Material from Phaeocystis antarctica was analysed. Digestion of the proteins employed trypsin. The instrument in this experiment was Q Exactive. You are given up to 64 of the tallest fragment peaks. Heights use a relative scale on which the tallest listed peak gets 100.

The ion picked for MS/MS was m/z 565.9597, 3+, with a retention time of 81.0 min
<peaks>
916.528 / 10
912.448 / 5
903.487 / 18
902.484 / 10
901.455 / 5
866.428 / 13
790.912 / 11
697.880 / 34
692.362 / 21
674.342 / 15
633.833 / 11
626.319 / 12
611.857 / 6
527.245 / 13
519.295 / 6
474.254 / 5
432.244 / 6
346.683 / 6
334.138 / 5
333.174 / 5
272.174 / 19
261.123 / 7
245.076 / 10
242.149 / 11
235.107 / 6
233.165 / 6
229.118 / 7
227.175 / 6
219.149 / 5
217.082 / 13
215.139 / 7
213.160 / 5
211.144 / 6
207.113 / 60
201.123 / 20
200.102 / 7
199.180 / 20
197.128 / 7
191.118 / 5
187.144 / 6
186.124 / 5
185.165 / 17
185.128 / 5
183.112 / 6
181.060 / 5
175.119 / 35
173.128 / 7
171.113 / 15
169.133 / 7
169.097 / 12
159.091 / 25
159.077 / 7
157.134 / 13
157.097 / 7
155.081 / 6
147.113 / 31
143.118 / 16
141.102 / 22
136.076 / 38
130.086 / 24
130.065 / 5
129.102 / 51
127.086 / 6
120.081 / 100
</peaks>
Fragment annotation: 147.11 -> y1 +K, 333.17 -> y3 +GE, 432.24 -> y4 +V, 692.36 -> y6 +PY, 346.68 -> y6^2, 866.43 -> y8 +SS, 129.10 -> y1-18, 130.09 -> y1-17, 674.34 -> y6-18, 120.08 -> imm. F, 136.08 -> imm. Y
Call: QDVFGIGISSPYVGEK
Chance of being right: 90%
Also possible: none in contention
Modifications: none
Molecular formula: C77H118N18O25
Precursor error: +3.4 ppm
Backbone bonds with an ion: 5 of 15
From protein: Uncharacterized protein (PANT1444_LOCUS2509, A0A7S0HBH7)
Location: 64-79
Protein's organism: Phaeocystis antarctica
Precursor neutral mass: 1694.857 Da
Order not fixed by the main ion series: Q1-I8, P11-Y12, G14-E15